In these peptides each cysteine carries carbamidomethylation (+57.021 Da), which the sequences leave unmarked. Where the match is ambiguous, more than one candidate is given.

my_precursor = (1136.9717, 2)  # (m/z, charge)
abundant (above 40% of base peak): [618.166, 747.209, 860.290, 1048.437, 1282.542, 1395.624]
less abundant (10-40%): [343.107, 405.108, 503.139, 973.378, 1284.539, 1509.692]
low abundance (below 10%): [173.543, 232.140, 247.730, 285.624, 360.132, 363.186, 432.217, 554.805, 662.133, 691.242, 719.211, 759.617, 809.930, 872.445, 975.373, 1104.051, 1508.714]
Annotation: y_2 +GR = 232.14 | y_4 +AE = 432.22 | y_9 = 1048.44 | y_11 +FS = 1282.54 | y_12 +I = 1395.62 | y_13 +I = 1508.71 | b_3 +CQA = 360.13 | b_3-NH3 = 343.11 | b_4-NH3 = 503.14 | b_5-NH3 = 618.17 | b_6-NH3 = 747.21 | b_7-NH3 = 860.29 | b_8-NH3 = 973.38 | CDE internal = 405.11
Possible identities: {"CQACDEIIFSPECTEAEGR with an M+1 precursor": 0.90}
Modifications: only the fixed ones
Elemental formula: C91H142N26O36S3
Calculated monoisotopic mass: 2270.9242 Da
Share of listed intensity explained: 85%
From protein: Prickle planar cell polarity protein 3 (PRICKLE3, O43900)
Neutral mass: 2271.929 Da (M+1 peak)
Residues whose order the peaks leave open: C1-A3, C4-E6, F9-S10, P11-E15, A16-E17, G18-R19

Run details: The origin of the sample is Homo sapiens. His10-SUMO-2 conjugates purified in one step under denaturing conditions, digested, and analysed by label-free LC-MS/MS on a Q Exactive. The sample: strain: U2OS; extract: His10-SUMO-2 conjugate purification (denaturing). Protein digestion was performed with trypsin. The technique used to fragment the peptides was HCD.